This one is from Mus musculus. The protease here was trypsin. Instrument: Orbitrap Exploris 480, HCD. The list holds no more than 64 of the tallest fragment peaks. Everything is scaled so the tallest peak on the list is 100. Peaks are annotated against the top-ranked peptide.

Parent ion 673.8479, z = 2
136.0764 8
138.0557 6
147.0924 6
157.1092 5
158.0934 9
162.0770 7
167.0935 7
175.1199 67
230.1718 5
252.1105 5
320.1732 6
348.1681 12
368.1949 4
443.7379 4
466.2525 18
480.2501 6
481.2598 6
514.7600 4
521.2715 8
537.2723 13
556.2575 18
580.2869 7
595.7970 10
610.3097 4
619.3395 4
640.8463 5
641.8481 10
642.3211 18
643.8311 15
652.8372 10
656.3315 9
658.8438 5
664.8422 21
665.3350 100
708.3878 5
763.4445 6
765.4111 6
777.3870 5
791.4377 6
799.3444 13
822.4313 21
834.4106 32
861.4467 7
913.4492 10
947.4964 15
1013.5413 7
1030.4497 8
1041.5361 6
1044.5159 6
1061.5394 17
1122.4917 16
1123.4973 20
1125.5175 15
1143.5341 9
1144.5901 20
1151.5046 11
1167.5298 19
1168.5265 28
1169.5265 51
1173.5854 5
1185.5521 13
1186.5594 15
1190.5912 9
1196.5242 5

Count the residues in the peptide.
It contains 8 residues.

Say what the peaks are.
175.12  y1 +R
556.26  y4 +SYM
799.34  y6 +NE
791.44  b4
1041.54  b6 +SY
521.27  b6(2+)
157.11  y1-H2O
158.09  y1-NH3
861.45  b5-NH3
763.44  a4
1013.54  a6
664.84  precursor-H2O(2+)
665.34  precursor-NH3(2+)
136.08  imm. Y

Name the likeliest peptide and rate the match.
(tmtpro)-SRNESYMR (0.95)

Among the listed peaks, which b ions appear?
b4 and b6.